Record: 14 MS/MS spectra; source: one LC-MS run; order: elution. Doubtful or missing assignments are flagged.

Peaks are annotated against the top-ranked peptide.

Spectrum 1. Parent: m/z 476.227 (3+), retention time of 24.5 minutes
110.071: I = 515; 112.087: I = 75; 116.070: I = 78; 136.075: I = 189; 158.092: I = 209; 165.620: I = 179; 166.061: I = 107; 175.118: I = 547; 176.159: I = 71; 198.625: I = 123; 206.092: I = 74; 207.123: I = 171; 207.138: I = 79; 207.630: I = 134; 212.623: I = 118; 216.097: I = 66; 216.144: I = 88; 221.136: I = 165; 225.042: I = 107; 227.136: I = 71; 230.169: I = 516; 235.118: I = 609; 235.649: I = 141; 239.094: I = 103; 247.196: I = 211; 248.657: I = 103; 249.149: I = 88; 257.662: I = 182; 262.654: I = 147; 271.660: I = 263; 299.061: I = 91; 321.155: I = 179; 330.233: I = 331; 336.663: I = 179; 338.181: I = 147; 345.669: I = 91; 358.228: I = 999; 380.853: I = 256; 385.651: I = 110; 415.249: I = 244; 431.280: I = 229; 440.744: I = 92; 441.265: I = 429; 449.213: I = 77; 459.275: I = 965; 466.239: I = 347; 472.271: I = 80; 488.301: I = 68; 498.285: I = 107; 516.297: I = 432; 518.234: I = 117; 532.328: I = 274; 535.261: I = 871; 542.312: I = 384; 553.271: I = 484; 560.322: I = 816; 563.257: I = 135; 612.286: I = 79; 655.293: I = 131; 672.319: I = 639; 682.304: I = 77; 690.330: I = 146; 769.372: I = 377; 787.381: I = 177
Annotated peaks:
175.118,y1
338.181,y2
466.239,y3
385.651,y5^2+
358.228,b1
459.275,b2
560.322,b3
158.092,y1-NH3
321.155,y2-NH3
449.213,y3-NH3
535.261,y4-H3PO4
672.319,y5-H3PO4
336.663,y5-H3PO4^2+
769.372,y6-H3PO4
441.265,b2-H2O
542.312,b3-H2O
330.233,a1
431.280,a2
532.328,a3
207.123,internal PH-CO
235.118,internal PH
110.071,immonium H
112.087,immonium R-NH3
136.075,immonium Y
230.169,intact tag
Likeliest peptide: [TMT6plex]-QTTPHS[Phospho]QYR (weak, 50%); else [TMT6plex]-QTT[Phospho]PHSQYR (weak, 45%)
Same sequence; the site is what is uncertain.
Protein match: Pleckstrin homology domain-containing family O member 1 (PLEKHO1, Q53GL0)
Organism: Homo sapiens

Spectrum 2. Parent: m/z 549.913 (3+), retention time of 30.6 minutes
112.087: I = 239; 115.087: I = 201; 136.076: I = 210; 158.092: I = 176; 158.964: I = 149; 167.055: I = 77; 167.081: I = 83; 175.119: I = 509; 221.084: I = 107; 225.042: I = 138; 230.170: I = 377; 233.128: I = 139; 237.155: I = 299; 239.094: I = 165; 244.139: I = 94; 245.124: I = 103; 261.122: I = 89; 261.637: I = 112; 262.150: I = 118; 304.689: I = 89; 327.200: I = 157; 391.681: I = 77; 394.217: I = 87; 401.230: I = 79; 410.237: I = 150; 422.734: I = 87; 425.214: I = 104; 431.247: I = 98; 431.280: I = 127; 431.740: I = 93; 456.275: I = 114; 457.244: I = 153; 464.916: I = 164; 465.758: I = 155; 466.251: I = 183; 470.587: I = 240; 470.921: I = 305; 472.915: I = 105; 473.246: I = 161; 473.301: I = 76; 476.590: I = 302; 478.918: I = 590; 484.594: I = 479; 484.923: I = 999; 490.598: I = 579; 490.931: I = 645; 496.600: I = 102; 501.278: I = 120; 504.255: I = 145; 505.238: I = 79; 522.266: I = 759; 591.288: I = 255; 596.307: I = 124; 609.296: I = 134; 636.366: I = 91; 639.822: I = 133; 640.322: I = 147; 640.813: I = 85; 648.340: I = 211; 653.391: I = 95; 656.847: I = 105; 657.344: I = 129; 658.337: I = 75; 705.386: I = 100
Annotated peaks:
175.119,y1
262.150,y2
425.214,y3
522.266,y4
261.637,y4^2+
473.301,b2
237.155,b2^2+
636.366,b3
158.092,y1-NH3
244.139,y2-H2O
245.124,y2-NH3
504.255,y4-H2O
505.238,y4-NH3
591.288,y5-H3PO4
456.275,b2-NH3
705.386,b4-H3PO4
431.247,b5-H3PO4^2+
112.087,immonium R-NH3
136.076,immonium Y
230.170,intact tag
Likeliest peptide: [TMT6plex]-SRYS[Phospho]RS[Phospho]PYSR (very strong, 99%)
Formula: C61[13C]4H105N20[15N]O25P2
Backbone bonds with an ion: 6 of 9
Protein match: Serine/arginine-rich splicing factor 8 (SRSF8, Q9BRL6)
Organism: Homo sapiens

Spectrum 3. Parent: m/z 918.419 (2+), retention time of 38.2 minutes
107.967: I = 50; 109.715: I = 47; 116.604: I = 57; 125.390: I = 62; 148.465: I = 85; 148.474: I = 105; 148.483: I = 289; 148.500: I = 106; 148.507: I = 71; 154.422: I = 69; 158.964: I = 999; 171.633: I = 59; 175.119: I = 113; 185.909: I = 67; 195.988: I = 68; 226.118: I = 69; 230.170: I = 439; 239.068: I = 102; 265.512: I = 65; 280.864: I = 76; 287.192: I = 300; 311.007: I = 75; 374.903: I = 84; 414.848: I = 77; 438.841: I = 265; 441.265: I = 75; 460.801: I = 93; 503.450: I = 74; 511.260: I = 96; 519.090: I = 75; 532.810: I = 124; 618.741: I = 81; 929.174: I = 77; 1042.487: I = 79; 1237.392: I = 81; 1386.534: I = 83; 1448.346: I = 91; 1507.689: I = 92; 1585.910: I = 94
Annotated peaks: none
Likeliest peptide: not identified

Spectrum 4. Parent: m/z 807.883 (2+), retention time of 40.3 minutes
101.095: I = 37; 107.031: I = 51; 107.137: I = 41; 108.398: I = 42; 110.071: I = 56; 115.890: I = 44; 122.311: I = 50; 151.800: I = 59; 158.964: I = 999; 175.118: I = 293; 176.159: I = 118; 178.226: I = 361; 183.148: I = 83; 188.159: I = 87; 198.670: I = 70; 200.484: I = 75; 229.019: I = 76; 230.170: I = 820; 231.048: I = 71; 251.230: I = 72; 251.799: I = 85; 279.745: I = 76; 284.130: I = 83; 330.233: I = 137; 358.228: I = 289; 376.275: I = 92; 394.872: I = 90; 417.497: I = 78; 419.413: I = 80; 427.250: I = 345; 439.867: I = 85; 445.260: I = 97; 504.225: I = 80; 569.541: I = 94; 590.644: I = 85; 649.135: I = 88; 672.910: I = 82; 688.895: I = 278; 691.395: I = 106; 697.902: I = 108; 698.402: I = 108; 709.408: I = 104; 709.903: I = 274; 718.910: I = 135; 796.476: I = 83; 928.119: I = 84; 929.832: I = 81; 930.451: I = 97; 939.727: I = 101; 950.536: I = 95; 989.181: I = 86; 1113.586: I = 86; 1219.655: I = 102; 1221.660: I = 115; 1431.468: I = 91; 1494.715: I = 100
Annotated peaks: none
Likeliest peptide: unknown

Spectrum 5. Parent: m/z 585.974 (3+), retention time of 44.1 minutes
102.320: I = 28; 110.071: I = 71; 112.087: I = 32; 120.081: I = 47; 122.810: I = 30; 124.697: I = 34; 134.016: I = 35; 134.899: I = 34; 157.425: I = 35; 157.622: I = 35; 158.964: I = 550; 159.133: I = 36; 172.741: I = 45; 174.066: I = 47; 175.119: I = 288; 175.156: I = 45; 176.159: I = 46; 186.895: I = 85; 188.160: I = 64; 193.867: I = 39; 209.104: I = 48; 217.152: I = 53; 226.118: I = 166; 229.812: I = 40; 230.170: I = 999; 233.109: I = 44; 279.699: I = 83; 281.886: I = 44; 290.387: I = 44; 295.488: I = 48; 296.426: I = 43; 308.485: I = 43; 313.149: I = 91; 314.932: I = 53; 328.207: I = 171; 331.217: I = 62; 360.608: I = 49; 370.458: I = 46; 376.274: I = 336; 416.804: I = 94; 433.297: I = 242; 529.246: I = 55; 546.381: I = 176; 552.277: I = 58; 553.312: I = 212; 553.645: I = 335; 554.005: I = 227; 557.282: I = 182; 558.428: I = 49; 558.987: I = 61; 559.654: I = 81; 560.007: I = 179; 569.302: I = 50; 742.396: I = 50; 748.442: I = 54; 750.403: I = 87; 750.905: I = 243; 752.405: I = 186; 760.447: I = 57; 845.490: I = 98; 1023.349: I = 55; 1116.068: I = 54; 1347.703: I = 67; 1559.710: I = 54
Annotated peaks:
376.274,y1
433.297,y2
217.152,y2^2+
546.381,y3
748.442,y5
845.490,y6
331.217,b1
553.312,p-H3PO4^3+
112.087,immonium R-NH3
230.170,intact tag
553.645,p-H3PO4^3+ 13C
Likeliest peptide: [TMT6plex]-TQES[Phospho]RPSDLGK[TMT6plex] (weak, 50%)

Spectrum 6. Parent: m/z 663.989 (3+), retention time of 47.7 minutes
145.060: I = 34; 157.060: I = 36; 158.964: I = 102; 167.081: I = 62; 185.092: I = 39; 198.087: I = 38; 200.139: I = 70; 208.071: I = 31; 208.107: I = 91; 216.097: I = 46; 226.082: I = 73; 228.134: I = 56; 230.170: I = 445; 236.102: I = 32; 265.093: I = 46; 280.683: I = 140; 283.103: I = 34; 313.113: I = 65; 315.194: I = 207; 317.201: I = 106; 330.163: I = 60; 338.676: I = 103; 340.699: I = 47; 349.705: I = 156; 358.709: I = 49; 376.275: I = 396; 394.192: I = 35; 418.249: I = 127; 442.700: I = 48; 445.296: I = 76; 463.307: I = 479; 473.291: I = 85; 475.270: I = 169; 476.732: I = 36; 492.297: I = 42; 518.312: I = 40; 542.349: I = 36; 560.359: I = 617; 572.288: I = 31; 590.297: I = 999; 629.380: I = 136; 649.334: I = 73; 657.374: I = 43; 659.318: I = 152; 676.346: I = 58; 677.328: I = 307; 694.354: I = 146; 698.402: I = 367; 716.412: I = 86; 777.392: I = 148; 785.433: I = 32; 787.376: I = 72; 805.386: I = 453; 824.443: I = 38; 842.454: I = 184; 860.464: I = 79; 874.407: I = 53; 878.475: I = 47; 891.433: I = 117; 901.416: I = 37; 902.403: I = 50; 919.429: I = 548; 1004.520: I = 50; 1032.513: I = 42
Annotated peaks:
376.275,y1
463.307,y2
560.359,y3
280.683,y3^2+
901.416,y6
317.201,b1
418.249,b2
475.270,b3
590.297,b4
677.328,b5
805.386,b6
919.429,b7
1032.513,b8
445.296,y2-H2O
542.349,y3-H2O
629.380,y4-H3PO4
315.194,y4-H3PO4^2+
716.412,y5-H3PO4
358.709,y5-H3PO4^2+
442.700,y6-NH3^2+
860.464,y7-H3PO4
572.288,b4-H2O
659.318,b5-H2O
787.376,b6-H2O
902.403,b7-NH3
649.334,a5
777.392,a6
891.433,a7
1004.520,a8
145.060,internal GS
167.081,internal PS-H2O
185.092,internal PS
198.087,internal SQ-H2O
200.139,internal NL-CO
216.097,internal SQ
228.134,internal NL
230.170,intact tag
Likeliest peptide: [TMT6plex]-STGDSQNLGSSS[Phospho]PSK[TMT6plex] (very strong, 99%)
Formula: C72[13C]8H135N20[15N]2O34P
Backbone bonds with an ion: 12 of 14
Protein match: Growth arrest-specific protein 7 (GAS7, O60861)
Organism: Homo sapiens

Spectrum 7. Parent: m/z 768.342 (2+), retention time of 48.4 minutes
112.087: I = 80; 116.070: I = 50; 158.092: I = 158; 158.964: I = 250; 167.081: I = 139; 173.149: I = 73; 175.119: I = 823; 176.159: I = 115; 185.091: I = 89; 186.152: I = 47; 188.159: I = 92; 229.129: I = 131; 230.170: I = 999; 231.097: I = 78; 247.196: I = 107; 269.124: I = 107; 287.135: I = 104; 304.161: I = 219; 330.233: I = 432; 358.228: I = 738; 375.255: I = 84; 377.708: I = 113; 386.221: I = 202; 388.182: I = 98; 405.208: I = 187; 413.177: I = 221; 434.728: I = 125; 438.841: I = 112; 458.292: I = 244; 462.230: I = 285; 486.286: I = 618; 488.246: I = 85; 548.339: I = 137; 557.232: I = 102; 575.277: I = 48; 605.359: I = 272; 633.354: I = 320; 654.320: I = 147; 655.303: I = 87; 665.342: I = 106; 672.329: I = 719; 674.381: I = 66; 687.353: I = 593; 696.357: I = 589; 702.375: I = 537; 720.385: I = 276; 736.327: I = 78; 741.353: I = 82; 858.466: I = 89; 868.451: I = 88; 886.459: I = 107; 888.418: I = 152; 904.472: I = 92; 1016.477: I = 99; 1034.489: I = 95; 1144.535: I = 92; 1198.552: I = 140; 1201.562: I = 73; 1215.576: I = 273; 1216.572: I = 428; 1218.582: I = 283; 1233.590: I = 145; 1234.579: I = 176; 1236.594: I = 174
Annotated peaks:
175.119,y1
304.161,y2
405.208,y3
736.327,y6
358.228,b1
486.286,b2
633.354,b3
158.092,y1-NH3
287.135,y2-NH3
388.182,y3-NH3
488.246,y4-CH4SO
575.277,y5-CH4SO
672.329,y6-CH4SO
702.375,b4-H3PO4
886.459,b6-H3PO4
330.233,a1
458.292,a2
605.359,a3
112.087,immonium R-NH3
230.170,intact tag
Likeliest peptide: [TMT6plex]-QQFS[Phospho]PSM[Oxidation]TER (strong, 85%); else [TMT6plex]-QQFSPS[Phospho]M[Oxidation]TER (very weak, 15%)
Same sequence; the site is what is uncertain.
Formula: C58[13C]4H100N16[15N]O24PS
Backbone bonds with an ion: 7 of 9
Protein match: E3 ubiquitin-protein ligase DTX3L (DTX3L, Q8TDB6)
Organism: Homo sapiens

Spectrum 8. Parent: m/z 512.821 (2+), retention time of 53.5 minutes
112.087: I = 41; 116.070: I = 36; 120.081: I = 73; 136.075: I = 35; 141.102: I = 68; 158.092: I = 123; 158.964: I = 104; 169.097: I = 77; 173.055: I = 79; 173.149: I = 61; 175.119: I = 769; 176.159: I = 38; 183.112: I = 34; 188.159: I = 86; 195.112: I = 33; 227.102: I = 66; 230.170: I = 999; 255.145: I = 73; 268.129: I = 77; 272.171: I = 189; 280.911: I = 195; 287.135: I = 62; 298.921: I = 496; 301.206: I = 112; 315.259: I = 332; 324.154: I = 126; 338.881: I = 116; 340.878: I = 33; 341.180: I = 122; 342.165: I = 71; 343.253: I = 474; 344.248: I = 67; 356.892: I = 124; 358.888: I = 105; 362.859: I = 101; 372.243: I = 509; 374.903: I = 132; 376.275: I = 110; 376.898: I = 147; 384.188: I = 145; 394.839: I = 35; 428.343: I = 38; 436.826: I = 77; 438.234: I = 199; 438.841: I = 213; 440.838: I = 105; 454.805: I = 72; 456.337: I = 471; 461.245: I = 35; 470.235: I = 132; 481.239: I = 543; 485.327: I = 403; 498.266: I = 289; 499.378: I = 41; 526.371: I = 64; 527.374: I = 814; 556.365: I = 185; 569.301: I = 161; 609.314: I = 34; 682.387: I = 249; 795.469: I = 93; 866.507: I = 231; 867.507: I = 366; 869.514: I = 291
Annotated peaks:
175.119,y1
498.266,y4
569.301,y5
682.387,y6
343.253,b1
456.337,b2
527.374,b3
158.092,y1-NH3
287.135,y2-NH3
384.188,y3-NH3
481.239,y4-NH3
315.259,a1
428.343,a2
499.378,a3
324.154,internal PPE
112.087,immonium R-NH3
230.170,intact tag
Likeliest peptide: [TMT6plex]-IIAPPER (very weak, 30%)

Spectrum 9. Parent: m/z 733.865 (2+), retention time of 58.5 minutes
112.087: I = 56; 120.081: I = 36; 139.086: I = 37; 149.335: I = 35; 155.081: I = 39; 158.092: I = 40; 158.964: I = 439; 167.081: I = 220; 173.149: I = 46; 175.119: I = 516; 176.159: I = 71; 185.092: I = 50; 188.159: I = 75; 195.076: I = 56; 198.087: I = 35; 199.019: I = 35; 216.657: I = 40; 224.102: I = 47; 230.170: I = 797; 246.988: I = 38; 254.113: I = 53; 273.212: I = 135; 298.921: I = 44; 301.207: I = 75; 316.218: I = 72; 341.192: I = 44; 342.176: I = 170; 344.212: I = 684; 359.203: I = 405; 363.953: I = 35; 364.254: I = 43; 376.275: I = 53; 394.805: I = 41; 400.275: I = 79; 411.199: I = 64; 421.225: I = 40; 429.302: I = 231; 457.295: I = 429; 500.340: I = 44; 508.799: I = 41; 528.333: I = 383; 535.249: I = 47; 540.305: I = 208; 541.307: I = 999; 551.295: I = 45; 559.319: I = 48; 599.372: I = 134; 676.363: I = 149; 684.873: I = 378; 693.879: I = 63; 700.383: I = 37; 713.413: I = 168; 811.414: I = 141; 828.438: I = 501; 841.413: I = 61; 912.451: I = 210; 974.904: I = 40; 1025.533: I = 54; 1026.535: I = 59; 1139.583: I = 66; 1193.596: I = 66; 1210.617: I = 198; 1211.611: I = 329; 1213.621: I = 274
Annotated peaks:
175.119,y1
359.203,y3
344.212,b1
457.295,b2
528.333,b3
599.372,b4
713.413,b5
828.438,b6
158.092,y1-NH3
341.192,y3-H2O
342.176,y3-NH3
541.307,y5-H3PO4
841.413,y8-H3PO4
912.451,y9-H3PO4
1025.533,y10-H3PO4
811.414,b6-NH3
316.218,a1
429.302,a2
500.340,a3
684.873,p-H3PO4^2+
167.081,internal PS-H2O
185.092,internal PS
112.087,immonium R-NH3
230.170,intact tag
1026.535,y10-H3PO4 13C
Likeliest peptide: [TMT6plex]-NLAANDLS[Phospho]PSR (very strong, 99%)
Formula: C55[13C]4H101N17[15N]O23P
Backbone bonds with an ion: 8 of 10
Protein match: 5-cytosine rRNA methyltransferase NSUN4 (NSUN4, Q96CB9)
Organism: Homo sapiens

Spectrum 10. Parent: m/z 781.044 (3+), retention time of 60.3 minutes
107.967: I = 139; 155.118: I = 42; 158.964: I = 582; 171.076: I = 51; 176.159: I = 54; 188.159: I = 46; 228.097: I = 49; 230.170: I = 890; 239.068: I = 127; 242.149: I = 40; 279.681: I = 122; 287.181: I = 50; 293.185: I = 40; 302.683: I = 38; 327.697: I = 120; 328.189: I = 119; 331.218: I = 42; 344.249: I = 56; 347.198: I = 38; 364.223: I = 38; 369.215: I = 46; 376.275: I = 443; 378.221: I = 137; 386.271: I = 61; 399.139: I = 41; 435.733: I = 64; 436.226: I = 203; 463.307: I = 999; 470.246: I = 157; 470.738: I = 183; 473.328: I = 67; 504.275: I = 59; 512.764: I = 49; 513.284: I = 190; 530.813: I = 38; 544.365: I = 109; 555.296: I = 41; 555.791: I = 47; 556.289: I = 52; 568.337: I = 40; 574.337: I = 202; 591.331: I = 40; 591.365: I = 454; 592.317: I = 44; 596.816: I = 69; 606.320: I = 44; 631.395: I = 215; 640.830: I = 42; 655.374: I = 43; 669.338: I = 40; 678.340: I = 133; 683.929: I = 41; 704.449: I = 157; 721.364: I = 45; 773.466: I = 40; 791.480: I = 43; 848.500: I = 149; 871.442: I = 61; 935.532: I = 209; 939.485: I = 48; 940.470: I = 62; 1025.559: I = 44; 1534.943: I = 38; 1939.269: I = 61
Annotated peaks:
376.275,y1
463.307,y2
591.365,y3
704.449,y4
791.480,y5
848.500,y6
935.532,y7
386.271,b1
293.185,b3^2+
574.337,y3-NH3
287.181,y3-H2O^2+
773.466,y5-H2O
678.340,y11-H2O^2+
568.337,b3-NH3
327.697,b4-H3PO4^2+
378.221,b5-H3PO4^2+
435.733,b6-H3PO4^2+
242.149,internal LQ
230.170,intact tag
Likeliest peptide: [TMT6plex]-RAQS[Phospho]TDS[Phospho]LGTSGSLQSK[TMT6plex] (weak, 55%); else [TMT6plex]-RAQS[Phospho]TDSLGT[Phospho]SGSLQSK[TMT6plex] (very weak, 20%); else [TMT6plex]-RAQST[Phospho]DS[Phospho]LGTSGSLQSK[TMT6plex] (very weak, 15%); else [TMT6plex]-RAQST[Phospho]DSLGT[Phospho]SGSLQSK[TMT6plex] (very weak, 5%)
Same sequence; the site is what is uncertain.
Protein match: Rab GTPase-binding effector protein 1 (RABEP1, Q15276)
Organism: Homo sapiens

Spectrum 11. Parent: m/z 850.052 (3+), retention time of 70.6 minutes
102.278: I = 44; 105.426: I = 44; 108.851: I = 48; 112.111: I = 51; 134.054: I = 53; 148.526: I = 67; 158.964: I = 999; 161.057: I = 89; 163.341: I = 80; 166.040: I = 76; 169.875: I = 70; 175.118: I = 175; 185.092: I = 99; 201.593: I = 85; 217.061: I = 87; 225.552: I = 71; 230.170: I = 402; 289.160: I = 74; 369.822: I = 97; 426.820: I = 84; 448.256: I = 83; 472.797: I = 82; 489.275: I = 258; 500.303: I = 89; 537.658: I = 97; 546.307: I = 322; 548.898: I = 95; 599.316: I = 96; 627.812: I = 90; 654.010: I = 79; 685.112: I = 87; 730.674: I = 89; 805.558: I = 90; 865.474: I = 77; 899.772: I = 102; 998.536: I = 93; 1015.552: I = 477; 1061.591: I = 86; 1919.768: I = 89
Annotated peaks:
175.118,y1
289.160,y2
489.275,y4
1015.552,y9
546.307,b3
998.536,y9-NH3
230.170,intact tag
Likeliest peptide: [TMT6plex]-TSQLNDS[Phospho]SEM[Oxidation]DPSTQISLNR (weak, 55%); else [TMT6plex]-TSQLNDSS[Phospho]EM[Oxidation]DPSTQISLNR (very weak, 30%)
Same sequence; the site is what is uncertain.
Protein match: TBC1 domain family member 31 (TBC1D31, Q96DN5)
Organism: Homo sapiens

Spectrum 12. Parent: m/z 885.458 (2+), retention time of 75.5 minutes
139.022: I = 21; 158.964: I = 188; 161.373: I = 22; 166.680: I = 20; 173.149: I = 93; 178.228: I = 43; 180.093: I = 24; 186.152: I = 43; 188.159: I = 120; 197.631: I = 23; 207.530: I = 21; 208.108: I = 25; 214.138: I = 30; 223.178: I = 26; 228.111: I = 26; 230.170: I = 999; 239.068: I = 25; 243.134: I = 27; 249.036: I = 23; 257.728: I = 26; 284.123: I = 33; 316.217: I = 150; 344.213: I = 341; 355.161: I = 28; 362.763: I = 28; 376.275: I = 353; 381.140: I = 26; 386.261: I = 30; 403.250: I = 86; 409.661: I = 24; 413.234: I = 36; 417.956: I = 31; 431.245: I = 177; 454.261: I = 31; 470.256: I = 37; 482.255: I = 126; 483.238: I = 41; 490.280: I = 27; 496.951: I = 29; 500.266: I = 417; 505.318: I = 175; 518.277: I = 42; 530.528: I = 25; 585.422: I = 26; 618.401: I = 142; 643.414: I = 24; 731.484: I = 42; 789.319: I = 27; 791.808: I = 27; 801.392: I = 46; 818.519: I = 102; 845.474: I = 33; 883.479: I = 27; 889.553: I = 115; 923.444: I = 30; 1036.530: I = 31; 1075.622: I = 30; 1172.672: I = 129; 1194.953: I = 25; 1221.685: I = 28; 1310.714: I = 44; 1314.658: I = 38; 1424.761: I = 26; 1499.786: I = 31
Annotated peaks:
376.275,y1
505.318,y2
618.401,y3
731.484,y4
818.519,y5
889.553,y6
1075.622,y8
1172.672,y9
344.213,b1
431.245,b2
413.234,b2-H2O
500.266,b3-H3PO4
316.217,a1
403.250,a2
243.134,internal LE
284.123,internal PGE
355.161,internal PGEA
230.170,intact tag
Likeliest peptide: [TMT6plex]-NSS[Phospho]PGEASLLEK[TMT6plex] (very strong, 99%)
Formula: C67[13C]8H127N16[15N]2O28P
Backbone bonds with an ion: 10 of 11
Protein match: Nucleolar protein 8 (NOL8, Q76FK4)
Organism: Homo sapiens

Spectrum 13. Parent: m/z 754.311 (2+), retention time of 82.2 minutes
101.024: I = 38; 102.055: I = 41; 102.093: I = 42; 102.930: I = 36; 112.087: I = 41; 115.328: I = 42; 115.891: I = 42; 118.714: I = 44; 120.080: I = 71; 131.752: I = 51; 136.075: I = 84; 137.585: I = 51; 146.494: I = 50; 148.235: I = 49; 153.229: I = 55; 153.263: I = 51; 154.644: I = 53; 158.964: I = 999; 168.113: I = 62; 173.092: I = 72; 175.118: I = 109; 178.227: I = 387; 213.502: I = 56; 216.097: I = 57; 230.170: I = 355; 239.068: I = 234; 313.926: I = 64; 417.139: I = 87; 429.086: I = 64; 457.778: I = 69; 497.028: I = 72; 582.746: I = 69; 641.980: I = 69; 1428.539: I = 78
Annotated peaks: none
Likeliest peptide: unidentified

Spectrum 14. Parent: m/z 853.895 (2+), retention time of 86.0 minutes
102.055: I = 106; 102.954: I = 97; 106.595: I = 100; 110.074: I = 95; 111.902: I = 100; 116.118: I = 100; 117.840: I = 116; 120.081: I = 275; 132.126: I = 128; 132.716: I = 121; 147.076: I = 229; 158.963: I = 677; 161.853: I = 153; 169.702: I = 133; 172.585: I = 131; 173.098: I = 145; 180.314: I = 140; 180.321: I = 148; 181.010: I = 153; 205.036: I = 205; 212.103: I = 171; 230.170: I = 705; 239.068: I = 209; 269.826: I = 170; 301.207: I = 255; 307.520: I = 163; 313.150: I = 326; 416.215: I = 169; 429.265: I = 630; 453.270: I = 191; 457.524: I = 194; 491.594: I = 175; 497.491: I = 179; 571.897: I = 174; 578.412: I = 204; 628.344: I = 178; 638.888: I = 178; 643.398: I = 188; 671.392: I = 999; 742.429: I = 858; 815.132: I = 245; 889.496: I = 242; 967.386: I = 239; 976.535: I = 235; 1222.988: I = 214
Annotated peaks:
147.076,y1
301.207,b1
429.265,b2
671.392,b4
742.429,b5
889.496,b6
976.535,b7
643.398,a4
102.055,immonium E
120.081,immonium F
230.170,intact tag
Likeliest peptide: [TMT6plex]-AQIEAFSSS[Phospho]QTTQ (weak, 40%); else [TMT6plex]-AQIEAFSS[Phospho]SQTTQ (very weak, 25%); else [TMT6plex]-AQIEAFSSSQTT[Phospho]Q (very weak, 20%); else [TMT6plex]-AQIEAFSSSQT[Phospho]TQ (very weak, 10%)
Same sequence; the site is what is uncertain.
Protein match: Adhesion G-protein coupled receptor G5 (ADGRG5, Q8IZF4)
Organism: Homo sapiens

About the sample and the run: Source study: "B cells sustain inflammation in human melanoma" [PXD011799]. Source species: Homo sapiens. The study asks how melanoma-secreted factors change tumor-associated and peripheral blood B cells. EBV-immortalized B cells from melanoma patients were cultured in autologous melanoma-conditioned medium or control (mock) medium and profiled by TMT-labelled proteomics and phosphoproteomics alongside RNA-seq. Experimental condition: material: EBV-immortalized B cells (peripheral blood and tumor-associated); extract: TiO2 phosphopeptide enrichment; fraction: 9. Enzyme used for proteolysis: trypsin. How were the spectra acquired? On Orbitrap Fusion Lumos, using HCD.